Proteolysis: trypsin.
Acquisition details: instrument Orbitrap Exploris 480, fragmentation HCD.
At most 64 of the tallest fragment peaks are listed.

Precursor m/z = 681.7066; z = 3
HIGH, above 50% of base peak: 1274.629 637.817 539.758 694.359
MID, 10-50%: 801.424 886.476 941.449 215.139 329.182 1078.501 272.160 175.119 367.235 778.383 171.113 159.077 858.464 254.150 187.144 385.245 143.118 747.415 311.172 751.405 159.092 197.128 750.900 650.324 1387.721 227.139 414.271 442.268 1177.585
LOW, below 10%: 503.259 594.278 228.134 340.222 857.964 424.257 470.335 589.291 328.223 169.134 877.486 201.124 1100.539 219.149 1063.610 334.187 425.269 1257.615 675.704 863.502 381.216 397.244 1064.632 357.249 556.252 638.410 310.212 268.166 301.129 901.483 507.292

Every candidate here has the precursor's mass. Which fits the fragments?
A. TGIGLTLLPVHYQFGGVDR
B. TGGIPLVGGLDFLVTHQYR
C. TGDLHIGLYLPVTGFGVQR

Final answer: A, TGIGLTLLPVHYQFGGVDR.

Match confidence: confident
Marked peaks:
175.119: y1
503.259: y5
650.324: y6
778.383: y7
941.449: y8
1078.501: y9
539.758: y9++
1177.585: y10
589.291: y10++
1274.629: y11
637.817: y11++
1387.721: y12
694.359: y12++
750.900: y13++
801.424: y14++
857.964: y15++
886.476: y16++
159.077: b2
272.160: b3
329.182: b4
442.268: b5
877.486: b17++
1257.615: y11-NH3
254.150: b3-H2O
311.172: b4-H2O
424.257: b5-H2O
414.271: a5
675.704: precursor-H2O+++
143.118: internal-GI-CO
169.134: internal-PV-CO
171.113: internal-GI
187.144: internal-LT-CO
197.128: internal-PV
215.139: internal-LT
228.134: internal-GIG
301.129: internal-HY
310.212: internal-LPV
328.223: internal-LTL
334.187: internal-PVH
385.245: internal-IGLT
751.405: y13++ 13C